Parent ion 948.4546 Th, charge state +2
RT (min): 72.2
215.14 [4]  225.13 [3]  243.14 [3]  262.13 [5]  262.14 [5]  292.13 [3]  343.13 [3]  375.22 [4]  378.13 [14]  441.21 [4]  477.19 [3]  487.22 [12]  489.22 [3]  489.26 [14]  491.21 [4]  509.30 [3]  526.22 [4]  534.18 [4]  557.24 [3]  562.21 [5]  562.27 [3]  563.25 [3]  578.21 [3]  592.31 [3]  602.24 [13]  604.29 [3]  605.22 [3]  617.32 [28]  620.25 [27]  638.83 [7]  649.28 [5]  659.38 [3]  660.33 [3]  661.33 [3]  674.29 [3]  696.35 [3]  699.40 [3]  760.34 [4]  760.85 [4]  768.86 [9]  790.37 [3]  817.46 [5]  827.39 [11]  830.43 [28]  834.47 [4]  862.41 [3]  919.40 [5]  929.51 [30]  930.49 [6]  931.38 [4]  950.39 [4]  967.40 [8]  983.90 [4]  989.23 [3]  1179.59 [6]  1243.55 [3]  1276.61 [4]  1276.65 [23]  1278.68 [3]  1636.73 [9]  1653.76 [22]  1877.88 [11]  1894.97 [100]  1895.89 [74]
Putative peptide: ELFDDPSYVNVQNLDK
Match confidence: secure
Other possibilities: none found
Modifications: none
Formula: C84H126N20O30
Precursor mass error: -0.1 ppm
Bond coverage: 10 of 15
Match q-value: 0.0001
Species: Bos taurus
Order not fixed by the main ion series: E1-L2, F3-D4, S7-Y8, N10-V11, D15-K16
Peaks accounted for: 215.14 = a2; 225.13 = b2-H2O; 262.14 = y2; 375.22 = y3; 378.13 = FDD internal; 487.22 = b4-H2O; 489.26 = y4; 491.21 = LFDD internal; 602.24 = b5-H2O; 617.32 = y5; 620.25 = b5; 638.83 = y11(2+); 660.33 = PSYVNV internal; 696.35 = y12(2+); 827.39 = y14(2+); 830.43 = y7; 929.51 = y8; 967.40 = b8; 1179.59 = y10; 1276.65 = y11; 1636.73 = y14-NH3; 1653.76 = y14; 1895.89 = p

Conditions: The sample under study is from Bos taurus. Sample conditions: material: pool of 4 embryos; time: 8-12 cell stage. Enzymatic digestion was performed using trypsin. For these measurements the instrument was timsTOF.